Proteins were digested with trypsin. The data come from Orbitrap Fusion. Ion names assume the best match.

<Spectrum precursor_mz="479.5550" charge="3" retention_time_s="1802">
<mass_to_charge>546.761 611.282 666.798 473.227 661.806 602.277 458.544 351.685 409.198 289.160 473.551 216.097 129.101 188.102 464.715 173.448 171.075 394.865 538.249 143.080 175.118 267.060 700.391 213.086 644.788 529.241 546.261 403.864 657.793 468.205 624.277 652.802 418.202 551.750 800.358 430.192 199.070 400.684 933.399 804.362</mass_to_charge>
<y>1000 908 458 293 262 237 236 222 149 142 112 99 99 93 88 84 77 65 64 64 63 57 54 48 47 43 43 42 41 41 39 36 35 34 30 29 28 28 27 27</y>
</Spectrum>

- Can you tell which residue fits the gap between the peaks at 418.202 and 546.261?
  The spacing of 128.059 matches glutamine (Q), whose residue mass is 128.059.

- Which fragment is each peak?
  175.118: y1 +R
289.160: y2 +N
418.202: y3 +E
546.261: y4 +Q
351.685: y5 2+ +R
409.198: y6 2+ +D
473.227: y7 2+ +Q
546.761: y8 2+ +F
611.282: y9 2+ +E
661.806: y10 2+ +T
216.097: b2 +NT
800.358: y6-NH3
400.684: y6-NH3 2+
464.715: y7-NH3 2+
538.249: y8-NH3 2+
602.277: y9-H2O 2+
652.802: y10-H2O 2+
199.070: b2-NH3
188.102: a2
473.551: prec-H2O 3+

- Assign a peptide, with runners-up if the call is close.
  NTEFQDRQENR 0.99

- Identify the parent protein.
  Transcription termination factor Rho (rho, A0A3E2VT66, Enterocloster citroniae), residues 102 to 112.

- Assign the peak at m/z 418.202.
  m/z 418.202 corresponds to y3, i.e. the last 3 residues (ENR), charge 1+.

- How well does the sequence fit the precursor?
  By calculation the m/z is 479.5553, which means an error of -0.6 ppm.

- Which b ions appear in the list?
  b2.